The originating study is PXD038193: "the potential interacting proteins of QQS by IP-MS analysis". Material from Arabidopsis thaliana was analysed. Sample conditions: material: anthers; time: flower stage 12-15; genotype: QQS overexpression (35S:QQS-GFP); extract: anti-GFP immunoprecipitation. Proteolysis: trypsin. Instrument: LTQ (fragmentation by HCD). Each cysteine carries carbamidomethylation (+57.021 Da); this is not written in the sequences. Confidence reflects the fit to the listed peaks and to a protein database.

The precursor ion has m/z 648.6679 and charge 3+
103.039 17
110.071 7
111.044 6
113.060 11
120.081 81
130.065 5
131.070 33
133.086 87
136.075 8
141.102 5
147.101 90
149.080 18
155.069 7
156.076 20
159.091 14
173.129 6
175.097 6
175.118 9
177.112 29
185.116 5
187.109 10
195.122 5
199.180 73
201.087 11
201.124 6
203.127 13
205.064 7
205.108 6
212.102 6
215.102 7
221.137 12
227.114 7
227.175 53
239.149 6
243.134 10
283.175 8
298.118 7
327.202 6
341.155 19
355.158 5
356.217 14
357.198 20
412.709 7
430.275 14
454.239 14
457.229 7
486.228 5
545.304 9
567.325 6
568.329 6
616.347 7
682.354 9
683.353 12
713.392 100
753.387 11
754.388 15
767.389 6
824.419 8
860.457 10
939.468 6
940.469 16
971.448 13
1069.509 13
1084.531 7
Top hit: LLDDPNVGM[+15.9949]LFPADAIAR
Estimated confidence: tentative
Also possible: LLDDPNVGM[+15.9949]IFPADAIAR, tentative
Observed mass: 1942.982 Da
Fragment annotation, taking the likeliest candidate:
120.081 imm. F
175.118 y1
199.180 a2
227.175 b2
355.158 int. PADA
357.198 y7++
430.275 y4
457.229 b4
545.304 y5
616.347 y6
713.392 y7
767.389 b7
824.419 b8
860.457 y8
971.448 b9
1084.531 b10